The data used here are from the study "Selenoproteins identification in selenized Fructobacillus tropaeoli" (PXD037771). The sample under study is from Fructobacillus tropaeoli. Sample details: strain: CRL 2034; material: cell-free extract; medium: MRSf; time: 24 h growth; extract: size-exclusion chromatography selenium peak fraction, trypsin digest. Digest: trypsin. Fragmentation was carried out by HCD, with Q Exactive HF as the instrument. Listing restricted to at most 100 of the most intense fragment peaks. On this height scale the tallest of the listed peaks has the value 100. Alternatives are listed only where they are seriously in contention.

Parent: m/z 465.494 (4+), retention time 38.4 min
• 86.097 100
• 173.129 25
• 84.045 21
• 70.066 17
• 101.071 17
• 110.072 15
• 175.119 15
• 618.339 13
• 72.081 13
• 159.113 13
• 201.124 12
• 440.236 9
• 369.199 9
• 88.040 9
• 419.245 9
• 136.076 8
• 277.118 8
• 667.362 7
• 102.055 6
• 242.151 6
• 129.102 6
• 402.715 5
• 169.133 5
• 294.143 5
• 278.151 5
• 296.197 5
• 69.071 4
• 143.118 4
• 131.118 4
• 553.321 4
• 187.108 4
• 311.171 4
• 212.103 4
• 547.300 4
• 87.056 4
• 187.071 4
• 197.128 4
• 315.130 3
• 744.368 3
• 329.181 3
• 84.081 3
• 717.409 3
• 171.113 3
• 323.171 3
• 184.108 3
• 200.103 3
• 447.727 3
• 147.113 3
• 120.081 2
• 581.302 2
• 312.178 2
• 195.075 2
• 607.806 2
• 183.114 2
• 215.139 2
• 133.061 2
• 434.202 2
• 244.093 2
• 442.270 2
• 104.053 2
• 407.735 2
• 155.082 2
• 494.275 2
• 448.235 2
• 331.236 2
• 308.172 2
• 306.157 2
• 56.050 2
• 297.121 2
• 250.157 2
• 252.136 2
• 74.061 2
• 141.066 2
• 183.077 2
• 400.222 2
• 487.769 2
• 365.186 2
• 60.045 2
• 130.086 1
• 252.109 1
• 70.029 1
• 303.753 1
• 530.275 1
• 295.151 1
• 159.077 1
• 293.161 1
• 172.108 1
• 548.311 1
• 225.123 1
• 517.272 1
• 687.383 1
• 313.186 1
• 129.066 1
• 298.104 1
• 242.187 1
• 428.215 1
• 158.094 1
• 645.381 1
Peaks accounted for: {"175.119": "y1 +R", "312.178": "y2 +H", "369.199": "y3 +G", "440.236": "y4 +A", "553.321": "y5 +L", "667.362": "y6 +N", "402.715": "y7++ +H", "487.769": "y9++ +GL", "201.124": "b2 +IS", "442.270": "b4 +LQ", "158.094": "y1-NH3", "295.151": "y2-NH3", "607.806": "y11-NH3++", "183.114": "b2-H2O", "296.197": "b3-H2O", "173.129": "a2", "129.066": "internal AG", "143.118": "internal GL-CO", "159.077": "internal AD-CO", "171.113": "internal GL", "172.108": "internal QA-CO", "187.071": "internal AD", "200.103": "internal QA", "242.151": "internal LQ", "244.093": "internal DQ", "252.109": "internal HN", "308.172": "internal GLH", "311.171": "internal SLQ-H2O", "313.186": "internal LQA", "315.130": "internal QAD", "329.181": "internal SLQ", "400.222": "internal SLQA", "428.215": "internal LQAD", "60.045": "imm(S)", "84.045": "imm(E-H2O)", "86.097": "imm(L/I)", "87.056": "imm(N)", "88.040": "imm(D)", "101.071": "imm(Q)", "102.055": "imm(E)", "110.072": "imm(H)"}
Peptide: ISLQADQEGLHNLAGHR
Posterior probability: 99%
Modifications: none; Molecular formula: C78H127N27O26; Calculated mass: 1857.9446 Da; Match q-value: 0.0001; From protein: Phosphoserine aminotransferase (serC, A0ABM9MP17); Measured neutral mass: 1857.947 Da; Order not fixed by the main ion series: I1-S2, L3-Q4, A5-E8, G9-L10